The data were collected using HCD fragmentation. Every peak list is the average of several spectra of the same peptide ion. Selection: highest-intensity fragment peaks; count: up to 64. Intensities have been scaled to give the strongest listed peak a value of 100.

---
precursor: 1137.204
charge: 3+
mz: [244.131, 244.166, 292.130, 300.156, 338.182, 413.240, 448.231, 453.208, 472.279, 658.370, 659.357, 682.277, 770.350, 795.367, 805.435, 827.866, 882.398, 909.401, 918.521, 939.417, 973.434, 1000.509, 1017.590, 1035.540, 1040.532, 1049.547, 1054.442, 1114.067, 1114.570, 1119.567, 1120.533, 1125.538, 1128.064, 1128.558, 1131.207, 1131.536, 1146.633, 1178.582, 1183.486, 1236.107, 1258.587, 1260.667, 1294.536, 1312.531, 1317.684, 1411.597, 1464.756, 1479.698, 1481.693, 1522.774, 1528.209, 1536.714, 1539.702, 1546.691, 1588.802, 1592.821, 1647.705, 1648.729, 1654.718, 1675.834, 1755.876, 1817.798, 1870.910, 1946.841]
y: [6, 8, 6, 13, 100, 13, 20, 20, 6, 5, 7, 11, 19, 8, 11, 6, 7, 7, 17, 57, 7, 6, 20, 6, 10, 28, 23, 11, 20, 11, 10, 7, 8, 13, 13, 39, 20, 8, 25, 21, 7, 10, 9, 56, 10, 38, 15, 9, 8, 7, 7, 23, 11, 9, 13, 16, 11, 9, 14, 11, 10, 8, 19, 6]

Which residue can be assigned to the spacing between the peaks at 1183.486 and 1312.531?
Gap 129.045: glutamate (E), residue mass 129.043.

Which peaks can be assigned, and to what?
* 338.182 = y2 +YR
* 453.208 = y3 +D
* 682.277 = y5 +ND
* 795.367 = y6 +I
* 882.398 = y7 +S
* 939.417 = y8 +G
* 1054.442 = y9 +D
* 1183.486 = y10 +E
* 1312.531 = y11 +E
* 1411.597 = y12 +V
* 1539.702 = y13 +K
* 770.350 = y13++
* 1654.718 = y14 +D
* 827.866 = y14++
* 1817.798 = y15 +Y
* 909.401 = y15++
* 973.434 = y17++ +GA
* 1481.693 = y26++
* 292.130 = b2 +YQ
* 448.231 = b3 +R
* 658.370 = b5 +PL
* 805.435 = b6 +F
* 918.521 = b7 +I
* 1017.590 = b8 +V
* 1146.633 = b9 +E
* 1260.667 = b10 +N
* 1317.684 = b11 +G
* 659.357 = b11++
* 1464.756 = b12 +F
* 1592.821 = b14 +GA
* 1755.876 = b15 +Y
* 1870.910 = b16 +D
* 1049.547 = b18++ +KV
* 1114.067 = b19++ +E
* 1178.582 = b20++ +E
* 1236.107 = b21++ +D
* 1536.714 = b27++
* 1294.536 = y11-H2O
* 1040.532 = b18-H2O++
* 1528.209 = b27-NH3++
* 1131.207 = p-H2O+++
* 1131.536 = p-NH3+++
* 244.131 = int. DK
* 1114.570 = b19++ isotope

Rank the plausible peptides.
YQRPLFIVENGFGAYDKVEEDGSINDDYR 99%

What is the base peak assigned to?
At m/z 338.182 the ion is y2, which denotes the last 2 residues (YR), charge 1+.

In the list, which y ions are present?
y2, y3, y5, y6, y7, y8, y9, y10, y11, y12, y13, y14, y15, y17 and y26.

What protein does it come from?
6-phospho-beta-glucosidase BglA (bglA, Q46829), residues 369 to 397.

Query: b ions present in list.
b2, b3, b5, b6, b7, b8, b9, b10, b11, b12, b14, b15, b16, b18, b19, b20, b21 and b27.